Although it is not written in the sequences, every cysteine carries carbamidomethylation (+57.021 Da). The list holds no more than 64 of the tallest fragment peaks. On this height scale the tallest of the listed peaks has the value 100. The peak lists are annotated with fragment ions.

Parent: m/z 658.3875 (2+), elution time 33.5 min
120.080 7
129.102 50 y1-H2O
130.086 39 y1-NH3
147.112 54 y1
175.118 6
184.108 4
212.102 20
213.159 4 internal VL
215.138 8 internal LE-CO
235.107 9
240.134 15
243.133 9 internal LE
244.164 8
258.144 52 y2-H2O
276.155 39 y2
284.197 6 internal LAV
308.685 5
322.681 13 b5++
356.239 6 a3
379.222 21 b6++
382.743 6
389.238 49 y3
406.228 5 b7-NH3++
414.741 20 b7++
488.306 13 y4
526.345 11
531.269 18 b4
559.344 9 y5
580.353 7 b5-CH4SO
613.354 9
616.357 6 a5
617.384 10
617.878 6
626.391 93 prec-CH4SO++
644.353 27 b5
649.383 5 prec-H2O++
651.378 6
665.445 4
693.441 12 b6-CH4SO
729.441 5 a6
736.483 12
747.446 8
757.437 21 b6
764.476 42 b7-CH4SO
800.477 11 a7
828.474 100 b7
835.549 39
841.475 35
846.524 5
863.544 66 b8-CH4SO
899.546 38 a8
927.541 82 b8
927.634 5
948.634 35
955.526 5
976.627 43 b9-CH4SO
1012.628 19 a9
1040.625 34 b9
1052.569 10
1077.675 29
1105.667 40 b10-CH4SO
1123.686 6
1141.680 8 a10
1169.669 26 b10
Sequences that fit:
1) RLNM[Oxidation]ILAVLEK (0.99)
Mods: oxidation on M4
Formula: C58H106N16O16S
Precursor mass error: -6.8 ppm
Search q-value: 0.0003
Source protein: DNA repair protein RadA (radA, A5FLR3)
Protein's organism: Flavobacterium johnsoniae
Precursor neutral mass: 1314.760 Da
Order not fixed by the main ion series: R1-M4

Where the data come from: The sample derives from Flavobacterium johnsoniae UW101. The sample: strain: UW101; material: soluble fraction; extract: SDS-PAGE gel bands, trypsin digest. Cleaved with trypsin. Acquisition was done on Orbitrap Fusion Lumos.